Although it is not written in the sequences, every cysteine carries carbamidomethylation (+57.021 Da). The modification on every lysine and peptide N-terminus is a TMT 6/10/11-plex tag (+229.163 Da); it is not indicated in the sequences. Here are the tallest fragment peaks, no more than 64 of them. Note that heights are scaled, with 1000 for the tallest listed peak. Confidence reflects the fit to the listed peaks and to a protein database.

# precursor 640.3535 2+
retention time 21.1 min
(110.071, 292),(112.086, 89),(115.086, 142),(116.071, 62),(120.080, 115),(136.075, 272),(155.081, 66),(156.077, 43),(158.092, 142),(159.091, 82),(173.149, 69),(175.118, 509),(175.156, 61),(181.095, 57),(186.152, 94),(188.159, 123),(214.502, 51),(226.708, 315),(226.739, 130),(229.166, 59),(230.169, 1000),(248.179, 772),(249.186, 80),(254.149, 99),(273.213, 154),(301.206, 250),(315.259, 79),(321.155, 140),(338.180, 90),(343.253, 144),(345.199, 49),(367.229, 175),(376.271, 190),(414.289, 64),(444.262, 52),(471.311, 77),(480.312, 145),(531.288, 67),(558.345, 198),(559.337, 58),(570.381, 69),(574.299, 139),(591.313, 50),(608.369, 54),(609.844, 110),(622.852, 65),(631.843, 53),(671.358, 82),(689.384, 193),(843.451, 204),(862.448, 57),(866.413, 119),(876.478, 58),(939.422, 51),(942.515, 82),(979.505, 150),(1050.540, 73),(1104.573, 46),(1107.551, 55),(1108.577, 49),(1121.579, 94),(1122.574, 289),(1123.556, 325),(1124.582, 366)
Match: ALGSMPGVYR
Conf.: near certain, 99%
Alternatives: none found
Molecular formula: C54[13C]4H95N14[15N]O15S; Calculated monoisotopic mass: 1278.6957 Da; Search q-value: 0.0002; Order not fixed by the main ion series: P6-G7
Assigned peaks:
(110.071, 292) unassigned,(112.086, 89) Imm-R-NH3,(115.086, 142) unassigned,(116.071, 62) unassigned,(120.080, 115) unassigned,(136.075, 272) Imm-Y,(155.081, 66) unassigned,(156.077, 43) unassigned,(158.092, 142) y1-NH3,(159.091, 82) unassigned,(173.149, 69) unassigned,(175.118, 509) y1,(175.156, 61) unassigned,(181.095, 57) unassigned,(186.152, 94) unassigned,(188.159, 123) unassigned,(214.502, 51) unassigned,(226.708, 315) unassigned,(226.739, 130) unassigned,(229.166, 59) unassigned,(230.169, 1000) intact tag,(248.179, 772) unassigned,(249.186, 80) unassigned,(254.149, 99) int PGV,(273.213, 154) a1,(301.206, 250) b1,(315.259, 79) unassigned,(321.155, 140) y2-NH3,(338.180, 90) y2,(343.253, 144) unassigned,(345.199, 49) unassigned,(367.229, 175) unassigned,(376.271, 190) unassigned,(414.289, 64) b2,(444.262, 52) unassigned,(471.311, 77) b3,(480.312, 145) unassigned,(531.288, 67) unassigned,(558.345, 198) b4,(559.337, 58) unassigned,(570.381, 69) unassigned,(574.299, 139) y5-NH3,(591.313, 50) y5,(608.369, 54) unassigned,(609.844, 110) unassigned,(622.852, 65) unassigned,(631.843, 53) precursor-NH3++,(671.358, 82) unassigned,(689.384, 193) b5,(843.451, 204) b7,(862.448, 57) unassigned,(866.413, 119) y8,(876.478, 58) unassigned,(939.422, 51) unassigned,(942.515, 82) b8,(979.505, 150) y9,(1050.540, 73) unassigned,(1104.573, 46) unassigned,(1107.551, 55) unassigned,(1108.577, 49) unassigned,(1121.579, 94) unassigned,(1122.574, 289) unassigned,(1123.556, 325) unassigned,(1124.582, 366) unassigned

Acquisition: Organism(s): Arabidopsis thaliana. Sample details: material: whole seedlings. Proteins were cut into peptides with trypsin. How were the spectra acquired? On Q Exactive, using HCD.